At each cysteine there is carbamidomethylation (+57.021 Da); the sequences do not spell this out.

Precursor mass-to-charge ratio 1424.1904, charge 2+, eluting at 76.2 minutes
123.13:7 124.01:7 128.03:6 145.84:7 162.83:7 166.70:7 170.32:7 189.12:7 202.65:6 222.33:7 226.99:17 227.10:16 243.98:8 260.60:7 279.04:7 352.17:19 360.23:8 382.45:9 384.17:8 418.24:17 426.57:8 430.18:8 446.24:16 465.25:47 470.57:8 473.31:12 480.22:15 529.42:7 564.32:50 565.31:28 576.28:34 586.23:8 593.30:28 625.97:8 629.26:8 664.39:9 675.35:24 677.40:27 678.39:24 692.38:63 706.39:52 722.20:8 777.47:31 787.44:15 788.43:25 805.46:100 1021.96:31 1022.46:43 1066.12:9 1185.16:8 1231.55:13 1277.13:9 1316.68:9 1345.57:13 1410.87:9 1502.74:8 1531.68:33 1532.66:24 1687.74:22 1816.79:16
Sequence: IQGFFLVPEEGVWNYNFNGASFSPK
Posterior probability: 90%
Mods: none; Formula: C136H187N31O37; Matched intensity: 55%; Cleavages seen: 8 of 24; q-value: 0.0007; Taxon: Schizosaccharomyces pombe; Stretches of unproven order: I1-F4, P8-E9, E10-V12, Y15-K25
Peak assignments: 805.46 -> b7, 706.39 -> b6, 465.25 -> int. GFFL, 1022.46 -> y18^2 isotope, 576.28 -> b5-NH3, 1531.68 -> y13, 1021.96 -> y18^2, 593.30 -> b5, 565.31 -> a5, 788.43 -> b7-NH3, 675.35 -> y7-H2O, 678.39 -> a6, 352.17 -> int. GFF, 418.24 -> a4, 446.24 -> b4, 1816.79 -> y16, 480.22 -> int. QGFF, 787.44 -> b7-H2O, 1231.55 -> y11, 1316.68 -> b12, 1502.74 -> b13, 360.23 -> int. FLV

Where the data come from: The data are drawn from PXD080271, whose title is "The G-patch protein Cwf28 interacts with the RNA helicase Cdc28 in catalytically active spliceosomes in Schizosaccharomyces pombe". Sample: Schizosaccharomyces pombe. The study asks which proteins associate with the essential fission yeast G-patch protein Cwf28, to place it within the spliceosome. Native Cwf28-containing complexes were isolated by tandem affinity purification from a TAP-tagged strain and identified by LC-MS/MS. Two biological replicates were each measured in technical duplicate, with no control pulldown. Tandem affinity purification of Cwf28-TAP complexes; DTT reduction, iodoacetamide alkylation, overnight trypsin digestion, C18 microtip cleanup; nanoLC C18 60-min gradient on Orbitrap Elite, DDA Top15 HCD; technical duplicates; MaxQuant iBAQ. For digestion, trypsin was used. Instrument: LTQ Orbitrap Elite, HCD.